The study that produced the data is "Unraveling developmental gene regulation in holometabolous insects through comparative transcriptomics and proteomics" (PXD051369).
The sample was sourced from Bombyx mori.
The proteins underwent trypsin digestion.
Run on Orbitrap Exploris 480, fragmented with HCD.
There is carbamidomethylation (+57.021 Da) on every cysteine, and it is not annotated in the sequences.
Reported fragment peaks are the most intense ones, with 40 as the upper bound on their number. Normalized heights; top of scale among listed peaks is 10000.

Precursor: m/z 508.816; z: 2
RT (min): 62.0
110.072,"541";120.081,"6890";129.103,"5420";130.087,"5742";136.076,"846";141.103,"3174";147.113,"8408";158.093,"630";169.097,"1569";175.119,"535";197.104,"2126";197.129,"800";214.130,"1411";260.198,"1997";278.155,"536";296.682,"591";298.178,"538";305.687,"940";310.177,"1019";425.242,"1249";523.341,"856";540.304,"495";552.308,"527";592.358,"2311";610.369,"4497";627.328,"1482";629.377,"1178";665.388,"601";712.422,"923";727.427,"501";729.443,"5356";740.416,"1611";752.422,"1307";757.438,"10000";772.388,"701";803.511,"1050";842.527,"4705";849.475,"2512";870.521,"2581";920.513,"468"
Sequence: GRPVISFIK 0.99
Mods: none; Calculated monoisotopic mass: 1015.6179 Da; Intensity explained: 76%; Cleavages seen: 5 of 8; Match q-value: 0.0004; Protein match: Dolichyl-diphosphooligosaccharide--protein glycosyltransferase subunit 1 (A0A8R1WP08); Neutral mass: 1015.617 Da
Annotated peaks: y1 = 147.113, y2 = 260.198, y7 = 803.511, b2 = 214.130, b5 = 523.341, b6 = 610.369, b6++ = 305.687, b7 = 757.438, b8 = 870.521, y1-H2O = 129.103, y1-NH3 = 130.087, b2-NH3 = 197.104, b6-H2O = 592.358, b6-H2O++ = 296.682, b7-NH3 = 740.416, a7 = 729.443, a8 = 842.527, int PV = 197.129, imm(F) = 120.081